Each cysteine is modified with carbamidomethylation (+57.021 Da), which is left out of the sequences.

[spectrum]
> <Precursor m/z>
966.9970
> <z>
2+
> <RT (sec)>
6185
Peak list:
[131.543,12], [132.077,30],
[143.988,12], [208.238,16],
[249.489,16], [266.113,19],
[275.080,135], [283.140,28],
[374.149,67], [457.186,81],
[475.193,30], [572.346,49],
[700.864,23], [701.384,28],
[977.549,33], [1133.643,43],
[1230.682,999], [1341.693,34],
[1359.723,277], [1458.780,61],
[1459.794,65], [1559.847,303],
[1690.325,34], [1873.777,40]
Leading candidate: NCVTVEPGVYIEGLGGIR, secure, 99%
Theoretical neutral mass: 1931.9775 Da
Mass error: +1.0 ppm
Share of listed intensity explained: 91%
Cleavages seen: 9 of 17
Cleavage: one end was not made by the enzyme
Residues the ladder does not order: N1-C2, G8-V9, Y10-I11, G13-R18
Ion assignments:
b2 275.080
b3 374.149
b4-H2O 457.186
b4 475.193
y6 572.346
y7 701.384
y9 977.549
y11 1133.643
y12 1230.682
y13-H2O 1341.693
y13 1359.723
y14 1458.780
y14 iso1 1459.794
y15 1559.847

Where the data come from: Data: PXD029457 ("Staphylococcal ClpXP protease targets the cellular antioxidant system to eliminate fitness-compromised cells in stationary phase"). The specimen is from Staphylococcus aureus. The digesting enzyme was trypsin. Which instrument? Orbitrap Fusion Lumos.